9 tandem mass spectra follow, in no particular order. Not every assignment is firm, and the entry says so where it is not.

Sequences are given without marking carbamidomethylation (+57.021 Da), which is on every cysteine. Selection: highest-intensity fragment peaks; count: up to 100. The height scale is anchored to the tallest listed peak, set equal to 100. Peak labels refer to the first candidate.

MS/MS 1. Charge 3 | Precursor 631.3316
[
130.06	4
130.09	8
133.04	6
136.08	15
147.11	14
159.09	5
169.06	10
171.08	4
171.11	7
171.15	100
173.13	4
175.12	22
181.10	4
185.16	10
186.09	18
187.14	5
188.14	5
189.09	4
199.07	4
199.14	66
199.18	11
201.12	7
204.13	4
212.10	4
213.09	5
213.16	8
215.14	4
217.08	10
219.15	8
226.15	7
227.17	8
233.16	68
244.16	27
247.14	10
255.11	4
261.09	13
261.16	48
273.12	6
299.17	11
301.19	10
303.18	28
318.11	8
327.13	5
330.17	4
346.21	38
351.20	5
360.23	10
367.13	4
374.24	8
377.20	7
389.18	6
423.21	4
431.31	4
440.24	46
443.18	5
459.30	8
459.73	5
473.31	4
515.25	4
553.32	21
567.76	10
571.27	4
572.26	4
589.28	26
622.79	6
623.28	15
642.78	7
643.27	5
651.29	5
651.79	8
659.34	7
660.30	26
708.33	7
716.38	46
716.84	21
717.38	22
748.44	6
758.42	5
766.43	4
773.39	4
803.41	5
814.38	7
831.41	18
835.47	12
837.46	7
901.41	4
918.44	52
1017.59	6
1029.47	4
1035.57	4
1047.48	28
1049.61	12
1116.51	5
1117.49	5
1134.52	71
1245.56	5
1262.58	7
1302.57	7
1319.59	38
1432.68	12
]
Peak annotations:
* 175.12 = y1
* 303.18 = y2
* 440.24 = y3
* 831.41 = y6
* 918.44 = y7
* 459.73 = y7^2
* 1047.48 = y8
* 1134.52 = y9
* 567.76 = y9^2
* 1262.58 = y10
* 1319.59 = y11
* 660.30 = y11^2
* 1432.68 = y12
* 716.84 = y12^2
* 773.39 = y13^2
* 199.14 = b2
* 346.21 = b3
* 459.30 = b4
* 423.21 = y3-NH3
* 814.38 = y6-NH3
* 901.41 = y7-NH3
* 1029.47 = y8-H2O
* 515.25 = y8-H2O^2
* 1116.51 = y9-H2O
* 1117.49 = y9-NH3
* 622.79 = y10-H2O^2
* 623.28 = y10-NH3^2
* 1302.57 = y11-NH3
* 651.29 = y11-H2O^2
* 651.79 = y11-NH3^2
* 708.33 = y12-NH3^2
* 171.15 = a2
* 171.11 = int. LG
* 186.09 = int. GQ
* 189.09 = int. SE-CO
* 199.07 = int. SE-H2O
* 199.18 = int. LL-CO
* 217.08 = int. SE
* 219.15 = int. VF-CO
* 227.17 = int. LL
* 233.16 = int. FL-CO
* 247.14 = int. VF
* 255.11 = int. GQS-H2O
* 261.16 = int. FL
* 273.12 = int. GQS
* 299.17 = int. LGQ
* 360.23 = int. VFL
* 374.24 = int. FLL
* 473.31 = int. VFLL
* 136.08 = imm(Y)
Ranked matches:
1. VVFLLGQSESEYVHQR via the M+1 peak 99%
Backbone bonds with an ion: 12 of 15; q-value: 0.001; Taxon: Aedes aegypti

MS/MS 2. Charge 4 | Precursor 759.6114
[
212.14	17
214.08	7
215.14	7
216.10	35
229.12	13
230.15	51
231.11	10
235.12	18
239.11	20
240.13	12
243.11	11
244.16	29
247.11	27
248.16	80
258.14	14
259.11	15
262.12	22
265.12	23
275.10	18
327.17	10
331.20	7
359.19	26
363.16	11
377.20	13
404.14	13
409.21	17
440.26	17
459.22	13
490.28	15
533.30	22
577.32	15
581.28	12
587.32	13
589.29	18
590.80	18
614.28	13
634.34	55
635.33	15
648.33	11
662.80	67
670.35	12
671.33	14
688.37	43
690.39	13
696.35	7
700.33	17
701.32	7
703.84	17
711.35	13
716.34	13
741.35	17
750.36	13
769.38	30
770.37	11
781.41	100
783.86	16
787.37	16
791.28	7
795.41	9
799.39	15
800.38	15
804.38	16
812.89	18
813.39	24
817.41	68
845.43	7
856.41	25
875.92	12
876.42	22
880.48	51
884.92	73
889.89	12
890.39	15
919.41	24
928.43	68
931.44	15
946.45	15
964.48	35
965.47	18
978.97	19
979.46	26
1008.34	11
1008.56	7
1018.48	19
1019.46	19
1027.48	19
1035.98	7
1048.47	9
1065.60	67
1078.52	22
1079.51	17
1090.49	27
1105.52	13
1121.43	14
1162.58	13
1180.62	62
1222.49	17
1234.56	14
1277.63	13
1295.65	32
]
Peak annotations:
* 248.16 = y2
* 377.20 = y3
* 490.28 = y4
* 577.32 = y5
* 634.34 = y6
* 781.41 = y7
* 880.48 = y8
* 1008.56 = y9
* 1065.60 = y10
* 533.30 = y10^2
* 1180.62 = y11
* 590.80 = y11^2
* 1295.65 = y12
* 648.33 = y12^2
* 769.38 = y14^2
* 812.89 = y15^2
* 856.41 = y16^2
* 884.92 = y17^2
* 928.43 = y18^2
* 978.97 = y19^2
* 1035.98 = y20^2
* 230.15 = b2
* 331.20 = b3
* 589.29 = b6
* 688.37 = b7
* 817.41 = b8
* 409.21 = b8^2
* 964.48 = b9
* 1078.52 = b10
* 359.19 = y3-H2O
* 1277.63 = y12-H2O
* 703.84 = y13-NH3^2
* 804.38 = y15-NH3^2
* 875.92 = y17-H2O^2
* 876.42 = y17-NH3^2
* 919.41 = y18-H2O^2
* 1027.48 = y20-NH3^2
* 212.14 = b2-H2O
* 670.35 = b7-H2O
* 671.33 = b7-NH3
* 799.39 = b8-H2O
* 800.38 = b8-NH3
* 946.45 = b9-H2O
* 581.28 = b11-H2O^2
* 216.10 = int. TN
* 229.12 = int. VE
* 240.13 = int. GSL-H2O
* 243.11 = int. NQ
* 258.14 = int. GSL
* 259.11 = int. NSG
* 262.12 = int. FN
* 363.16 = int. FNT
* 813.39 = y15^2+i
* 979.46 = y19^2+i
Ranked matches:
1. TKTNSGVEFNTSGSSNQDN[Deamidated]GKVFGSLETK via the M+1 peak 90%
Backbone bonds with an ion: 23 of 28; Taxon: Aedes aegypti

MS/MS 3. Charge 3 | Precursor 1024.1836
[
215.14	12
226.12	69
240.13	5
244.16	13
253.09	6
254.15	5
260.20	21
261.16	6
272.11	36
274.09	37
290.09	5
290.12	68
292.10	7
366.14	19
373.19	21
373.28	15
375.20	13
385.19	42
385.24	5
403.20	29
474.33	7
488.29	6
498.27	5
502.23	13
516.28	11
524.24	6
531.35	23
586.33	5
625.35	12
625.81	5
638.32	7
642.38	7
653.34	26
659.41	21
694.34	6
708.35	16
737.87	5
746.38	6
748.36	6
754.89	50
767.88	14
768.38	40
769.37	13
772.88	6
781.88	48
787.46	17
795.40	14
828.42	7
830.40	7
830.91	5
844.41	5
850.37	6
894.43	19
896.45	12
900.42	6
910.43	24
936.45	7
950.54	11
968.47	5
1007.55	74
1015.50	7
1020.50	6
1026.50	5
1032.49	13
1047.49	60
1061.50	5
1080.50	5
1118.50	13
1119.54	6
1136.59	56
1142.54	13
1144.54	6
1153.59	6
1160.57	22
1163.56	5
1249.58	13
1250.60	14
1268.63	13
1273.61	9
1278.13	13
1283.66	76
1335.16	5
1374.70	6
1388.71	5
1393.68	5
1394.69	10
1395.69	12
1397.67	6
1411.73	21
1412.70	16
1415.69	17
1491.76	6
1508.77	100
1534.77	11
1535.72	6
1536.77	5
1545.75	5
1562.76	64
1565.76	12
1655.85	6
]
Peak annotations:
* 260.20 = y2
* 373.28 = y3
* 474.33 = y4
* 531.35 = y5
* 659.41 = y6
* 290.12 = b3
* 403.20 = b4
* 516.28 = b5
* 642.38 = y6-NH3
* 272.11 = b3-H2O
* 385.19 = b4-H2O
* 498.27 = b5-H2O
* 375.20 = a4
* 488.29 = a5
Ranked matches:
1. GMTLLYDKEKDFFPQ[Deamidated]FEGYVQGTLIK via the M+2 peak 75%
2. GMTLLYDKEKDFFPQFEGYVQGTLIK via the M+3 peak 10%
The 1 Da shift has two readings: isotope or deamidation.

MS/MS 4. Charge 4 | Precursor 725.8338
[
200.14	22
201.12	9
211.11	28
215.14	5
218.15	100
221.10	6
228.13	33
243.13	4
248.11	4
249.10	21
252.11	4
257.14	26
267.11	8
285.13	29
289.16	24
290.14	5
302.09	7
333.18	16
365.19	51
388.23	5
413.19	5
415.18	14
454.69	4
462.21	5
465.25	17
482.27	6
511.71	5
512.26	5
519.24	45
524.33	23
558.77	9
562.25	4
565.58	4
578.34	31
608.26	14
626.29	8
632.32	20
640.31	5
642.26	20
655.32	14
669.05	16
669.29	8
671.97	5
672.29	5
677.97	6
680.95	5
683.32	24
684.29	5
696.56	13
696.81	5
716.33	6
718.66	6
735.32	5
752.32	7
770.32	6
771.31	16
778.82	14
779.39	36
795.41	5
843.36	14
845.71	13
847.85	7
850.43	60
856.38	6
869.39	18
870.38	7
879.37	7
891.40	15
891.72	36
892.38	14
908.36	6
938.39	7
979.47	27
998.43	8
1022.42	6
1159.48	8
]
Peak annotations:
* 218.15 = y2
* 333.18 = y3
* 462.21 = y4
* 519.24 = y5
* 632.32 = y6
* 779.39 = y7
* 850.43 = y8
* 979.47 = y9
* 558.77 = y10^2
* 845.71 = y21^3
* 891.40 = y22^3
* 228.13 = b2
* 365.19 = b3
* 512.26 = b4
* 640.31 = b5
* 869.39 = b7
* 998.43 = b8
* 892.38 = b14^2
* 856.38 = b21^3
* 201.12 = y2-NH3
* 211.11 = b2-NH3
* 200.14 = a2
* 249.10 = int. EH-H2O
* 252.11 = int. HN
* 257.14 = int. HF-CO
* 267.11 = int. EH
* 285.13 = int. HF
* 302.09 = int. GED
* 413.19 = int. QHF
* 415.18 = int. LGED
* 891.72 = y22^3+i
Ranked matches:
1. VQHFQNDEHNKQYDHEAFLGEDAK via the M+1 peak 98%
Backbone bonds with an ion: 15 of 23; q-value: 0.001; Taxon: Aedes aegypti

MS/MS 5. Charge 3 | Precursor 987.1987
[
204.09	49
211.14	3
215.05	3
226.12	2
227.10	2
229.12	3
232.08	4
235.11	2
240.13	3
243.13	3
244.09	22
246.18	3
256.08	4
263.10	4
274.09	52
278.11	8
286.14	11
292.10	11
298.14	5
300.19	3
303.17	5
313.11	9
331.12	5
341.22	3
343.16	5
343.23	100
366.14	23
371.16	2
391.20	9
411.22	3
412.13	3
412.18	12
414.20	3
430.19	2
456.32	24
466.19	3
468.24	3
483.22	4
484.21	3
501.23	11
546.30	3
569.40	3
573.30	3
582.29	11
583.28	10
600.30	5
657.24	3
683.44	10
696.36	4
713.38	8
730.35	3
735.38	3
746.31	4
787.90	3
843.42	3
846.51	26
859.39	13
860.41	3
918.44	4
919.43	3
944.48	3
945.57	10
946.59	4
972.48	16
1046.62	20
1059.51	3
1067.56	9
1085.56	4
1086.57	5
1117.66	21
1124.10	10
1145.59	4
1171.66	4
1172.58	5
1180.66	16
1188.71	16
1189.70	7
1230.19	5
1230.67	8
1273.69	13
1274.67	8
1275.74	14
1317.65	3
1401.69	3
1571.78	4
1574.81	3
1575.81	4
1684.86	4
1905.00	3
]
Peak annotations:
* 246.18 = y2
* 343.23 = y3
* 456.32 = y4
* 569.40 = y5
* 683.44 = y6
* 846.51 = y7
* 945.57 = y8
* 1046.62 = y9
* 1117.66 = y10
* 1188.71 = y11
* 1275.74 = y12
* 1067.56 = y19^2
* 1124.10 = y20^2
* 1180.66 = y21^2
* 1230.19 = y22^2
* 1273.69 = y23^2
* 286.14 = b3
* 414.20 = b4
* 501.23 = b5
* 600.30 = b6
* 713.38 = b7
* 1145.59 = b10
* 573.30 = b10^2
* 1571.78 = b14
* 1684.86 = b15
* 1171.66 = y11-NH3
* 483.22 = b5-H2O
* 484.21 = b5-NH3
* 582.29 = b6-H2O
* 583.28 = b6-NH3
* 696.36 = b7-NH3
* 972.48 = b9-NH3
* 211.14 = int. LP
* 243.13 = int. EL
* 244.09 = int. DQ
* 278.11 = int. YN
* 298.14 = int. PEA
* 300.19 = int. SVL
* 313.11 = int. DQS-H2O
* 331.12 = int. DQS
* 341.22 = int. NLL
* 343.16 = int. VDQ
* 391.20 = int. YNL
* 546.30 = int. LLM[Dioxidation]R
Ranked matches:
1. AVDQSVLLM[Dioxidation]RPEAELSAATVYNLLPVK 85%
Backbone bonds with an ion: 19 of 26; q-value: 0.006; Taxon: Bos taurus

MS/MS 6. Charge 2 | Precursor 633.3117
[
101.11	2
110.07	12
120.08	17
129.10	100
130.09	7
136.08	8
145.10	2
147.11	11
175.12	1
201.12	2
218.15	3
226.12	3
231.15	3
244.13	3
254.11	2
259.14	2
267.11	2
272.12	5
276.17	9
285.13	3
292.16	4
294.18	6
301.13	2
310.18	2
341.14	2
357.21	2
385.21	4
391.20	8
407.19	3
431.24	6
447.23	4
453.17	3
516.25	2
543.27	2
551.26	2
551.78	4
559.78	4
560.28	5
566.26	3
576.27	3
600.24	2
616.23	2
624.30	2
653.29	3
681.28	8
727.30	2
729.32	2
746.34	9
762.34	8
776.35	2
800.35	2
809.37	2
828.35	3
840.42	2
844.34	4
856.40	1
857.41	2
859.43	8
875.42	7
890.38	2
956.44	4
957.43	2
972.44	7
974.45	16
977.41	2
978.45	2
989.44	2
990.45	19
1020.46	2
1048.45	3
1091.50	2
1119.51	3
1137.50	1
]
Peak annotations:
* 147.11 = y1
* 294.18 = y2
* 447.23 = y3
* 576.27 = y4
* 762.34 = y6
* 875.42 = y7
* 990.45 = y8
* 559.78 = y9^2
* 276.17 = b2
* 391.20 = b3
* 972.44 = b8
* 1119.51 = b9
* 129.10 = y1-H2O
* 130.09 = y1-NH3
* 857.41 = y7-H2O
* 259.14 = b2-NH3
* 624.30 = prec-H2O^2
* 357.21 = int. KDL
* 101.11 = imm(K)
* 110.07 = imm(H)
* 120.08 = imm(F)
* 560.28 = y9^2+i
Ranked matches:
1. FKDLGEEH[Oxidation]FK 45%

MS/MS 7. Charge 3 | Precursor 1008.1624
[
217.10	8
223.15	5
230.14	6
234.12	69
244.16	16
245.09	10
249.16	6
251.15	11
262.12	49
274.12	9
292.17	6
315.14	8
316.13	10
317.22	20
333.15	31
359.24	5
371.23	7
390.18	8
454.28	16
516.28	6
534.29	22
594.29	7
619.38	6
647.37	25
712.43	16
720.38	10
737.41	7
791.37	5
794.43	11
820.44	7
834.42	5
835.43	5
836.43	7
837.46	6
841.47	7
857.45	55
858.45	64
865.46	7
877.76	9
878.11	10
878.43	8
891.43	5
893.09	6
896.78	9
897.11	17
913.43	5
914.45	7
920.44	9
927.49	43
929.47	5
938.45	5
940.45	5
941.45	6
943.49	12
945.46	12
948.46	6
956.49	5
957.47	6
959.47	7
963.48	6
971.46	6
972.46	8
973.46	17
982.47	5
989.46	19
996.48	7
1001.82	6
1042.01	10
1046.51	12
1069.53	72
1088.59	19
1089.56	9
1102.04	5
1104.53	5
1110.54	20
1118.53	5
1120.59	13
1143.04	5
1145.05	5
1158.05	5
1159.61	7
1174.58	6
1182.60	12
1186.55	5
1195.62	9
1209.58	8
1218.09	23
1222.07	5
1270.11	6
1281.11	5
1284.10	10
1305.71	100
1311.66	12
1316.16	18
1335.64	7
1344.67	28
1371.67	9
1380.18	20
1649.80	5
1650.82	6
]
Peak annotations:
* 317.22 = y3
* 454.28 = y4
* 737.41 = y6
* 794.43 = y7
* 865.46 = y8
* 1195.62 = y11
* 1649.80 = y15
* 1042.01 = y18^2
* 1110.54 = y19^2
* 1174.58 = y20^2
* 1218.09 = y21^2
* 1316.16 = y23^2
* 1344.67 = y24^2
* 896.78 = y24^3
* 1380.18 = y25^2
* 262.12 = b2
* 333.15 = b3
* 390.18 = b4
* 938.45 = b9
* 1371.67 = b12
* 913.43 = b16^2
* 1284.10 = b23^2
* 720.38 = y6-NH3
* 1102.04 = y19-NH3^2
* 1209.58 = y21-NH3^2
* 1335.64 = y24-H2O^2
* 245.09 = b2-NH3
* 315.14 = b3-H2O
* 316.13 = b3-NH3
* 920.44 = b9-H2O
* 234.12 = a2
* 1001.82 = prec-NH3^3
* 897.11 = y24^3+i
* 1650.82 = y15+i
Ranked matches:
1. NFAGPVSQHNYRPGYHTQTAGPWHLGK via the M+2 peak 99%
Backbone bonds with an ion: 14 of 26; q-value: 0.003

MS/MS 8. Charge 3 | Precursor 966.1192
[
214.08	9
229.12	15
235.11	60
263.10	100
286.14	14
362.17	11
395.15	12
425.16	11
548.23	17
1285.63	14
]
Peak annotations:
* 263.10 = b2
* 362.17 = b3
* 548.23 = b5
* 235.11 = a2
* 229.12 = int. VE
* 286.14 = int. VEG
Ranked matches:
1. DFVEGVSGGSWVDIVLEHGSCVTTMSK 45%
2. DFVEGVSGGSWVDIVLEHGSCVTTM[Oxidation]AK 15%
The fragments do not clearly separate these candidates.

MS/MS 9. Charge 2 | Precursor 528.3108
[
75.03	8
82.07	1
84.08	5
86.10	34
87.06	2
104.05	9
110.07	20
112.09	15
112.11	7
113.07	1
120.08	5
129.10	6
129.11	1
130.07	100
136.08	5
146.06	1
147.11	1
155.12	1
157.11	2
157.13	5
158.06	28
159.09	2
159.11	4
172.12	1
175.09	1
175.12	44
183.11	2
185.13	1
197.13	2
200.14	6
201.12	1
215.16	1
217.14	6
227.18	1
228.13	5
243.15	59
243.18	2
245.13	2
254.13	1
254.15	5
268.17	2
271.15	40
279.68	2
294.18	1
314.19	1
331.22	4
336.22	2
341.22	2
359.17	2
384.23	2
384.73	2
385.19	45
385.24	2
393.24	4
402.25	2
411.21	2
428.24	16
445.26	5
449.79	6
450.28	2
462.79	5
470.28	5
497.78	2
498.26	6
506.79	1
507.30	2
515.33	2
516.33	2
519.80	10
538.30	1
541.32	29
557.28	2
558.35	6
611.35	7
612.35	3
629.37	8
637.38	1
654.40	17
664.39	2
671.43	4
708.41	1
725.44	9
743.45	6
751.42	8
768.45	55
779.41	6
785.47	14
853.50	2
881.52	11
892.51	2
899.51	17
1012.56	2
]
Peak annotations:
* 175.12 = y1
* 331.22 = y2
* 445.26 = y3
* 558.35 = y4
* 279.68 = y4^2
* 671.43 = y5
* 336.22 = y5^2
* 785.47 = y6
* 393.24 = y6^2
* 449.79 = y7^2
* 158.06 = b1
* 271.15 = b2
* 385.19 = b3
* 611.35 = b5
* 157.11 = y1-H2O
* 314.19 = y2-NH3
* 428.24 = y3-NH3
* 541.32 = y4-NH3
* 654.40 = y5-NH3
* 768.45 = y6-NH3
* 384.73 = y6-NH3^2
* 130.07 = a1
* 243.15 = a2
* 519.80 = prec-NH3^2
* 200.14 = int. LN-CO
* 227.18 = int. IL
* 228.13 = int. LN
* 341.22 = int. LNI
* 384.23 = int. LNR
* 86.10 = imm(L/I)
* 87.06 = imm(N)
* 104.05 = imm(M)
* 112.09 = imm(R-NH3)
* 129.11 = imm(R)
Ranked matches:
1. [Delta:H(2)C(2)]-MLNILNRR 80%
2. [Delta:H(2)C(2)]-MLNIINRR 5%
The I/L forms fit the peaks equally well.

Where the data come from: The study covers Aedes aegypti and Dengue virus. DENV2 virions grown in C6/36 cells, sucrose-gradient purified, incubated 1 h at 30 °C with or without salivary gland extract, re-purified, heat inactivated, precipitated, trypsin digested; LC-MS/MS on Orbitrap; Mascot/Scaffold search. Protease for the digest: trypsin.